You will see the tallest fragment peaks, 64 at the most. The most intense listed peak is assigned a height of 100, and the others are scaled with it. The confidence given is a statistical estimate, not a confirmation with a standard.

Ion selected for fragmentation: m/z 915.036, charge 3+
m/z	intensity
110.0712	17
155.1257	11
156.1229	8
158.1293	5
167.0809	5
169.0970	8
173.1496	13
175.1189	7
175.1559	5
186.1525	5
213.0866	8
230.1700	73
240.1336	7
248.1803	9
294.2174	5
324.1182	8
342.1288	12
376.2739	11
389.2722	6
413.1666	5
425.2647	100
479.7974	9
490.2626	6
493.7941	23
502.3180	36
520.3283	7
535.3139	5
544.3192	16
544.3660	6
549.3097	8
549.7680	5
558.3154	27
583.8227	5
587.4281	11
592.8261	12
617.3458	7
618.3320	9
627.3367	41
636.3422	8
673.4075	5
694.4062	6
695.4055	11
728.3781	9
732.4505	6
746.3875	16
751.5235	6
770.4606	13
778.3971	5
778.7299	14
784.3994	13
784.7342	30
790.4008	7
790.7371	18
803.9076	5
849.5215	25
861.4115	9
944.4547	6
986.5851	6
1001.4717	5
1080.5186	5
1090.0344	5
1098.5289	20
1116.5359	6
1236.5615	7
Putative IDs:
1. (+229.16)-K(+229.16)FDHES(+79.97)S(+79.97)PGT(+79.97)DEDK(+229.16)S(+79.97)G [probable]
Intensity explained: 45% | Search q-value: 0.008 | Source protein: Peptidyl-prolyl cis-trans isomerase G (PPIG, Q13427) | Protein positions: 739-754 | Protein's organism: Homo sapiens | Precursor neutral mass: 2742.086 Da
Interpreted peaks:
b1: 587.4281
b1++: 294.2174
b3: 849.5215
b3++: 425.2647
b4: 986.5851
b4++: 493.7941
b5++: 558.3154
y3-H3PO4: 502.3180
y4-H3PO4: 617.3458
y5-H3PO4: 746.3875
y6-H3PO4: 861.4115
b5-H2O++: 549.3097
b6-H3PO4++: 592.8261
Imm-H: 110.0712
whole tag: 230.1700

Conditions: In terms of species, the sample is from Homo sapiens. Recorded for this sample: strain: HuCCT1; material: biliary tract cancer cells; extract: IMAC phosphopeptide enrichment. The protein sample was treated with trypsin for digestion. The experiment used Q Exactive as its mass spectrometer.